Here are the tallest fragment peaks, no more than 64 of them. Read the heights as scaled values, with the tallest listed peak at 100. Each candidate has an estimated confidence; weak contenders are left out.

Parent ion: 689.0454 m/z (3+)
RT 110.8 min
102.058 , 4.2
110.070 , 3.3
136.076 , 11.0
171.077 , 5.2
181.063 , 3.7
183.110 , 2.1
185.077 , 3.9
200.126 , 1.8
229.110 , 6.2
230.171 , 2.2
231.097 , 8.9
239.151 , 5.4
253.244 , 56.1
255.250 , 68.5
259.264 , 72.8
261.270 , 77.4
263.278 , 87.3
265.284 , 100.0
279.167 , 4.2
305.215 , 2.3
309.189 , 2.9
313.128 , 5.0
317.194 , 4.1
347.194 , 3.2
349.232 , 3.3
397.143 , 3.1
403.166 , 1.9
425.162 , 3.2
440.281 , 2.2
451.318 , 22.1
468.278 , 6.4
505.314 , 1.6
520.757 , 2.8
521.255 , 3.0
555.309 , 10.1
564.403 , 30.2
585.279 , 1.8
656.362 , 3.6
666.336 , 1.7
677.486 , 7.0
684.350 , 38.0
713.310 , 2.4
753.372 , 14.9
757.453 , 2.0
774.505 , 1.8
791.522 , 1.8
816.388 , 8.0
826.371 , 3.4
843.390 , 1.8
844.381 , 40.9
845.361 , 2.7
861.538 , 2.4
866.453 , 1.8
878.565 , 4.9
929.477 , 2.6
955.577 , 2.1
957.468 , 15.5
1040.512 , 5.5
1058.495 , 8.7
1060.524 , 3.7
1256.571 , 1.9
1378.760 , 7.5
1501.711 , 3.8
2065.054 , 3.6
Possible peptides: {"(+304.21)-YSEC(+57.02)LTESNLIK(+304.21)": "99%"}
Chemical formula: C78[13C]14H151N17[15N]4O29S; Share of listed intensity explained: 27%; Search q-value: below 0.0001; Protein match: Protein-glutamine gamma-glutamyltransferase 2 (Tgm2, G3GXZ0); Protein positions: 550-561; Measured neutral mass: 2064.114 Da
Peak labels: {"y1": 451.32, "y2": 564.40, "y3": 677.49, "y4": 791.52, "y5": 878.57, "b1": 468.28, "b2": 555.31, "b3": 684.35, "b4": 844.38, "b5": 957.47, "b10": 1501.71, "y4-NH3": 774.51, "y5-NH3": 861.54, "b3-H2O": 666.34, "b4-H2O": 826.37, "b6-H2O": 1040.51, "b8-H2O": 1256.57, "a1": 440.28, "a3": 656.36, "a4": 816.39, "internal EC(+57.02)L": 403.17, "Y immonium": 136.08, "cleaved tag": 305.22}

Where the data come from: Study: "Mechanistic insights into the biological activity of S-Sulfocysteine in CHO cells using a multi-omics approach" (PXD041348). Species: Cricetulus griseus. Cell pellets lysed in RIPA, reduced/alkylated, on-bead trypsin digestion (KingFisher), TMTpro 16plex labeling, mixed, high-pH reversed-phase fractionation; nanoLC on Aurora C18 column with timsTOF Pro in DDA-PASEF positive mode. The sample: run type: fraction series; strain: CHO-K1 GS; material: cells; extract: tryptic peptides, high pH reversed-phase fraction; fraction: fraction 3. The proteins were cleaved with trypsin. The instrument was timsTOF Pro.